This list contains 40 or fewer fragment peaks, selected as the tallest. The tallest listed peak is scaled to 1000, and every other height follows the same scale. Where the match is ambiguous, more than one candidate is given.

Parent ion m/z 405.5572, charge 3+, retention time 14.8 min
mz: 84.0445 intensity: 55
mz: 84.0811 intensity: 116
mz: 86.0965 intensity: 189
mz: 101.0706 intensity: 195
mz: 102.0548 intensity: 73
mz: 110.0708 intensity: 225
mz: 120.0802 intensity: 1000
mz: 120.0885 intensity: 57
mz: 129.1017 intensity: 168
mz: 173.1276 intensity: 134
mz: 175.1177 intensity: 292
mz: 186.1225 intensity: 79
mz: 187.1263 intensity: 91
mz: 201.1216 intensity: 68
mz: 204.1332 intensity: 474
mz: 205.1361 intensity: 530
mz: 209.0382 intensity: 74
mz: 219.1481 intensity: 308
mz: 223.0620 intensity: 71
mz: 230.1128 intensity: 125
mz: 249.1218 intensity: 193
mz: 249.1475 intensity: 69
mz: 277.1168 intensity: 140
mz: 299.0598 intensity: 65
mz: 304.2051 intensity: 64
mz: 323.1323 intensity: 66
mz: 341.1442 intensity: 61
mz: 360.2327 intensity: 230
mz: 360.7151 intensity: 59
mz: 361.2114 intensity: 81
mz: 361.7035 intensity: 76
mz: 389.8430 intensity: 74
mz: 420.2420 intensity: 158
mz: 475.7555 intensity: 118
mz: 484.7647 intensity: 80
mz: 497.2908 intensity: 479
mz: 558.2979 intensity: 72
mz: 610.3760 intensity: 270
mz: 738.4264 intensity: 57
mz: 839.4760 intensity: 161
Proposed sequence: VFETQIHGKR [99%]
Modified residues: none
Calculated monoisotopic mass: 1213.6568 Da
Precursor mass error: -5.7 ppm
Matched intensity: 69%
Cleavages seen: 8 of 9
Annotated peaks:
mz: 84.0445 intensity: 55 label: immonium E-18
mz: 84.0811 intensity: 116 label: immonium K-17
mz: 86.0965 intensity: 189 label: immonium L/I
mz: 101.0706 intensity: 195 label: immonium Q
mz: 102.0548 intensity: 73 label: immonium E
mz: 110.0708 intensity: 225 label: immonium H
mz: 120.0802 intensity: 1000 label: immonium F
mz: 120.0885 intensity: 57 label: n/a
mz: 129.1017 intensity: 168 label: n/a
mz: 173.1276 intensity: 134 label: n/a
mz: 175.1177 intensity: 292 label: y1
mz: 186.1225 intensity: 79 label: internal-GK
mz: 187.1263 intensity: 91 label: n/a
mz: 201.1216 intensity: 68 label: n/a
mz: 204.1332 intensity: 474 label: n/a
mz: 205.1361 intensity: 530 label: n/a
mz: 209.0382 intensity: 74 label: n/a
mz: 219.1481 intensity: 308 label: a2
mz: 223.0620 intensity: 71 label: n/a
mz: 230.1128 intensity: 125 label: internal-TQ
mz: 249.1218 intensity: 193 label: internal-FE-28
mz: 249.1475 intensity: 69 label: y4(2+)
mz: 277.1168 intensity: 140 label: internal-FE
mz: 299.0598 intensity: 65 label: n/a
mz: 304.2051 intensity: 64 label: n/a
mz: 323.1323 intensity: 66 label: n/a
mz: 341.1442 intensity: 61 label: n/a
mz: 360.2327 intensity: 230 label: y3
mz: 360.7151 intensity: 59 label: n/a
mz: 361.2114 intensity: 81 label: y6-17(2+)
mz: 361.7035 intensity: 76 label: n/a
mz: 389.8430 intensity: 74 label: n/a
mz: 420.2420 intensity: 158 label: y7(2+)
mz: 475.7555 intensity: 118 label: y8-18(2+)
mz: 484.7647 intensity: 80 label: y8(2+)
mz: 497.2908 intensity: 479 label: y4
mz: 558.2979 intensity: 72 label: y9(2+)
mz: 610.3760 intensity: 270 label: y5
mz: 738.4264 intensity: 57 label: y6
mz: 839.4760 intensity: 161 label: y7

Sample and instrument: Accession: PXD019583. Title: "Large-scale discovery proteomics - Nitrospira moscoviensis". The sample was taken from Nitrospira moscoviensis. Sample conditions: run type: fraction series; strain: M-1; genome: NZ_CP011801.1; material: cells; medium: NOB mineral salts medium with nitrite; setting: membrane bioreactor, steady state; extract: soluble protein fraction, high pH reversed-phase fractionated; fraction: high pH fraction 4. Enzyme used for proteolysis: trypsin. Analysis was carried out on Q Exactive.